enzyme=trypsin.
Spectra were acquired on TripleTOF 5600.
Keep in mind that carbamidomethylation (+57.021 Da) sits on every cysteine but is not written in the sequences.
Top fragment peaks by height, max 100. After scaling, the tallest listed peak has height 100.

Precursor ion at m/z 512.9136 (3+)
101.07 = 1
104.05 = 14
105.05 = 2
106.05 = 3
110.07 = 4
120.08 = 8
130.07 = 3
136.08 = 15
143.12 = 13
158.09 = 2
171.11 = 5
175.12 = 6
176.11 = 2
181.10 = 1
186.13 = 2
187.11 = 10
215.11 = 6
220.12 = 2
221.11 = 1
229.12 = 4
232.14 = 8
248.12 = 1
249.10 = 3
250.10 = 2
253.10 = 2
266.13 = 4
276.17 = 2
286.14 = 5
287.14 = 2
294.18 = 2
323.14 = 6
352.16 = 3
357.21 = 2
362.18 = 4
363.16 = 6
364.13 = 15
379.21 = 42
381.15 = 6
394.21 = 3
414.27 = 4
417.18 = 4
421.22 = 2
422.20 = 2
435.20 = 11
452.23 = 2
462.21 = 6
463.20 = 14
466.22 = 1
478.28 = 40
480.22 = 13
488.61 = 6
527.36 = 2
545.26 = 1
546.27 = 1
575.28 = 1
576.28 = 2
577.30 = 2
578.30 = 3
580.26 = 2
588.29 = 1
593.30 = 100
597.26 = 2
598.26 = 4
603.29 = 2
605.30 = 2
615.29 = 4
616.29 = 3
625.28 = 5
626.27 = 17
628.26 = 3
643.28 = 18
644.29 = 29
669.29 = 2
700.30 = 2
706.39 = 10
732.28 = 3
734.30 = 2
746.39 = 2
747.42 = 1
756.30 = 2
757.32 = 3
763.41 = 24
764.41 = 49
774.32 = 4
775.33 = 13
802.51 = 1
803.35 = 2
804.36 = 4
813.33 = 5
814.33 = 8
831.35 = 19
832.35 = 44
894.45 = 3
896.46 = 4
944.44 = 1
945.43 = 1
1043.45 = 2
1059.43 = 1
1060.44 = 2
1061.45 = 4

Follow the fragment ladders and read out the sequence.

The precursor has m/z 512.9136 and charge 3+, which gives a neutral mass of 1535.719 Da.

For the y series, read from the C-terminus and start from water plus a proton (19.018):
y1 175.12: +156.10 = R
y2 232.14: +57.02 = G
y3 379.21: +147.07 = F
y4 478.28: +99.07 = V
y5 593.30: +115.02 = D
y6 706.39: +113.09 = L/I
y7 763.41: +57.02 = G
y8 894.45: +131.04 = M
From the last y ion up to MH+: 642.28 = an unread stretch

Reading the b ions from the N-terminus, with a proton (1.007) as the start:
b2 266.13: +265.12 = a gap consistent with H + Q
b3 381.15: +115.02 = D
b4 480.22: +99.07 = V
b5 643.28: +163.06 = Y
b6 774.32: +131.04 = M
b7 831.35: +57.03 = G
b8 944.44: +113.09 = L/I

Reading, N- to C-terminus: <gap 265.12>DVYMGLDVFGR (unresolved stretches are given as masses). Leu and Ile weigh the same, so both are written L.

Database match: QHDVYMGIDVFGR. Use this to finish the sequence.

265.12 Da is QH, whose residues add up to 265.117.
Total: 1535.719 Da calculated, 1535.719 Da from the precursor.

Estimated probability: 99%
What each peak is: a1 = 101.07 | immonium M = 104.05 | immonium H = 110.07 | immonium F = 120.08 | immonium Y = 136.08 | internal GI-CO = 143.12 | y1-NH3 = 158.09 | internal GI = 171.11 | y1 = 175.12 | internal ID = 229.12 | y2 = 232.14 | b2-NH3 = 249.10 | internal HD = 253.10 | b2 = 266.13 | internal GID = 286.14 | y3-NH3 = 362.18 | b3-NH3 = 364.13 | y3 = 379.21 | b3 = 381.15 | internal MGID = 417.18 | a4 = 452.23 | b4-H2O = 462.21 | b4-NH3 = 463.20 | y4 = 478.28 | b4 = 480.22 | y5-H2O = 575.28 | y5-NH3 = 576.28 | y5 = 593.30 | a5 = 615.29 | b5-H2O = 625.28 | b5-NH3 = 626.27 | b5 = 643.28 | b11-H2O 2+ = 644.29 | y6 = 706.39 | y7-NH3 = 746.39 | b6-H2O = 756.30 | y7 = 763.41 | b6 = 774.32 | a7 = 803.35 | b7-H2O = 813.33 | b7-NH3 = 814.33 | b7 = 831.35 | y8 = 894.45 | b8 = 944.44